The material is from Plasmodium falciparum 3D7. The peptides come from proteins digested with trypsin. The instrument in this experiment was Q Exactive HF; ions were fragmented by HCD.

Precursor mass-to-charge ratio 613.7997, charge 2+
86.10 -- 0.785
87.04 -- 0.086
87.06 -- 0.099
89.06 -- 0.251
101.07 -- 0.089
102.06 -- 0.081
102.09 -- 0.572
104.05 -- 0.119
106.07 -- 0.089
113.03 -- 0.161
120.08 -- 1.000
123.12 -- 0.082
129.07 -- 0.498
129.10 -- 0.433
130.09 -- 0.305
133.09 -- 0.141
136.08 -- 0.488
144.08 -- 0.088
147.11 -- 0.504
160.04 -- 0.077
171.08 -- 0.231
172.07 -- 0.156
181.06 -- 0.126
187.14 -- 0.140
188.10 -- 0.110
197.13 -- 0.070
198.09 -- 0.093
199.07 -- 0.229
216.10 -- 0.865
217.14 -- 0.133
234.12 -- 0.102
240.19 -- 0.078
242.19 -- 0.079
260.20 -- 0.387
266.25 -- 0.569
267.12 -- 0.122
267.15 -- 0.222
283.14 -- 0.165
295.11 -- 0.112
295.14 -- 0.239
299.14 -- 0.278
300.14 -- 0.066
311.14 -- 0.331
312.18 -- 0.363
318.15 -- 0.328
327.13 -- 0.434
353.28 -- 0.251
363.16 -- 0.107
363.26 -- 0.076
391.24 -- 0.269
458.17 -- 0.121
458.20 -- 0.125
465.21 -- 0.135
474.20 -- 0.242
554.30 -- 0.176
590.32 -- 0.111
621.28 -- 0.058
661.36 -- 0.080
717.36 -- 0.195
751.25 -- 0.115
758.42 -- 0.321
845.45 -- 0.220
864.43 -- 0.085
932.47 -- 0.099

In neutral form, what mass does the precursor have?
1225.585 Da = 2 × (m/z − 1.00728).

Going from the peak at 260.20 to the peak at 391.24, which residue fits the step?
That is a gap of 131.04, so it matches methionine (M) (residue mass 131.04).

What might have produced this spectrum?
1) TNFFYYMLK (prob. 0.99)

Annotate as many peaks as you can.
immonium F 120.08, b2 216.10, immonium L/I 86.10, y1 147.11, immonium Y 136.08, y1-H2O 129.10, y2 260.20, y1-NH3 130.09, y3 391.24, internal FYY 474.20, b2-NH3 199.07, y5 717.36, y4 554.30, internal FFY 458.20, internal YYM 458.17, immonium M 104.05, a2 188.10, b3 363.16, immonium N 87.06, b2-H2O 198.09, y6 864.43, y2-H2O 242.19

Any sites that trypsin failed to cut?
Zero missed sites.

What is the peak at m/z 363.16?
Assignment for m/z 363.16: b3, i.e. the first 3 residues (TNF), charge 1+.

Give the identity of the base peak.
The peak at m/z 120.08 is immonium F: the immonium ion of phenylalanine.